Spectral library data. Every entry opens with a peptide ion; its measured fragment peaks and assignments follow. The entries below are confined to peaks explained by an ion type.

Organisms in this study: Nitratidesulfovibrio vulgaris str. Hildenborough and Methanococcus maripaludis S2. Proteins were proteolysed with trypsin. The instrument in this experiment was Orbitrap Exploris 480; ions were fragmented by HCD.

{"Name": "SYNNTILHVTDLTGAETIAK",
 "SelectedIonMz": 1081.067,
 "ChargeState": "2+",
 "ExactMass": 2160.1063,
 "mz_array": [129.103, 130.087, 147.113, 200.140, 218.150, 223.108, 331.235, 432.283, 479.189, 561.332, 562.226, 563.217, 580.238, 675.309, 689.390, 693.323, 788.391, 789.380, 790.424, 800.899, 801.408, 806.406, 865.433, 898.990, 903.518, 906.949, 915.476, 915.956, 943.465, 956.010, 956.520, 1018.542, 1042.536, 1072.069, 1072.557, 1119.591, 1143.580, 1218.665, 1258.611, 1355.720, 1371.699, 1468.805, 1472.758, 1581.896],
 "intensity_array": [30, 13, 30, 12, 64, 13, 23, 37, 12, 19, 38, 21, 45, 38, 29, 24, 15, 22, 24, 12, 13, 13, 18, 13, 40, 27, 16, 18, 61, 17, 24, 18, 52, 40, 88, 82, 19, 67, 39, 100, 26, 64, 16, 19],
 "annotation": ["y1-H2O", "y1-NH3", "y1", "y2-H2O", "y2", "a2", "y3", "y4", "b4", "y5", "b5-H2O", "b5-NH3", "b5", "b6-H2O", "y7", "b6", "b7-H2O", "b7-NH3", "y8", "b15++", "b15++ iso1", "b7", "b16++", "y17++", "y9", "b17-H2O++", "a8", "b17++", "b8", "y18++", "y18++ iso1", "y10", "b9", "p-H2O++", "p-NH3++", "y11", "b10", "y12", "b11", "y13", "b12", "y14", "b13", "y15"]}
P(correct): 99%

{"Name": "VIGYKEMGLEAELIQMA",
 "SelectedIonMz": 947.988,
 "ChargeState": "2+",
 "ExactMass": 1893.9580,
 "mz_array": [101.071, 102.055, 104.053, 136.075, 185.165, 199.181, 201.087, 213.160, 221.096, 227.176, 242.151, 243.134, 260.106, 314.171, 331.144, 332.127, 349.153, 355.233, 560.791, 596.308, 651.822, 660.831, 690.380, 717.374, 821.424, 878.456, 903.458, 991.535, 1120.576, 1191.612, 1302.646, 1320.656, 1433.740],
 "intensity_array": [12, 10, 16, 17, 39, 10, 12, 32, 17, 9, 28, 9, 12, 11, 48, 16, 30, 12, 29, 55, 9, 100, 14, 26, 16, 12, 12, 28, 28, 21, 9, 65, 44],
 "annotation": ["imm(Q)", "imm(E)", "imm(M)", "imm(Y)", "a2", "internal LI-CO", "internal EA", "b2", "y2", "internal LI", "internal IQ", "internal LE", "internal QM", "internal LEA", "y3-H2O", "y3-NH3", "y3", "internal LIQ", "b10++", "b11++", "b12-H2O++", "b12++", "b6", "b13++", "b7", "b8", "b16++", "b9", "b10", "b11", "b12-H2O", "b12", "b13"]}
P(correct): 99%

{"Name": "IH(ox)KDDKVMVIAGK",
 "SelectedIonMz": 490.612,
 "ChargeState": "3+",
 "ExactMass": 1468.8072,
 "mz_array": [104.053, 110.071, 129.103, 130.087, 147.113, 186.124, 204.136, 244.166, 258.144, 275.171, 388.258, 480.780, 487.328, 510.264, 602.345, 625.294, 670.356, 678.867, 717.422, 753.397],
 "intensity_array": [26, 18, 100, 21, 45, 16, 37, 19, 9, 29, 29, 9, 25, 15, 24, 16, 22, 19, 17, 20],
 "annotation": ["imm(M)", "imm(H)", "y1-H2O", "y1-NH3", "y1", "y2-H2O", "y2", "y5++", "y3-NH3", "y3", "y4", "y9++", "y5", "b4", "y11++", "b5", "y12-NH3++", "y12++", "y7", "b6"]}
P(correct): 90%